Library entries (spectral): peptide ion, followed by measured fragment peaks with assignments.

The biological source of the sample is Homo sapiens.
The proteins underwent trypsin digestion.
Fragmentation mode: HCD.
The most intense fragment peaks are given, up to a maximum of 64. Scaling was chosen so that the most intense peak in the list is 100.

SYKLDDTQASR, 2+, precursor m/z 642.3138
* 110.071 -> 8
* 112.087 -> 2 <Imm-R-NH3>
* 126.055 -> 2
* 129.102 -> 100
* 136.075 -> 5 <Imm-Y>
* 147.058 -> 5
* 147.113 -> 6
* 157.097 -> 20
* 169.097 -> 2
* 175.119 -> 15 <y_1>
* 180.101 -> 2
* 185.092 -> 12
* 187.144 -> 3
* 200.102 -> 2
* 200.139 -> 6
* 210.024 -> 4
* 211.008 -> 5
* 218.149 -> 2
* 223.107 -> 28 <a_2>
* 251.102 -> 5 <b_2>
* 255.144 -> 2
* 282.143 -> 4
* 288.201 -> 2
* 292.164 -> 2
* 297.906 -> 3
* 319.106 -> 5
* 368.227 -> 2
* 379.196 -> 2 <b_3>
* 417.220 -> 7
* 431.233 -> 5
* 453.880 -> 2
* 474.269 -> 4 <b_4-H2O>
* 486.265 -> 5
* 492.281 -> 9 <b_4>
* 502.232 -> 4
* 502.727 -> 2
* 505.261 -> 5
* 508.751 -> 3 <y_9-NH3++>
* 517.267 -> 24 <y_9++>
* 518.763 -> 14
* 550.760 -> 20
* 562.293 -> 14 <y_5>
* 598.788 -> 2
* 599.281 -> 4
* 599.785 -> 4
* 608.304 -> 2
* 625.316 -> 2
* 633.304 -> 2 <precursor-H2O++>
* 633.801 -> 2 <precursor-NH3++>
* 677.320 -> 12 <y_6>
* 792.346 -> 34 <y_7>
* 808.392 -> 9
* 810.383 -> 7
* 862.440 -> 2
* 905.432 -> 37 <y_8>
* 907.423 -> 3
* 939.444 -> 4
* 966.485 -> 2
* 1003.462 -> 5
* 1004.451 -> 2
* 1033.530 -> 9 <y_9>
* 1034.508 -> 5
* 1036.513 -> 8
* 1100.503 -> 11
Certainty: 0.99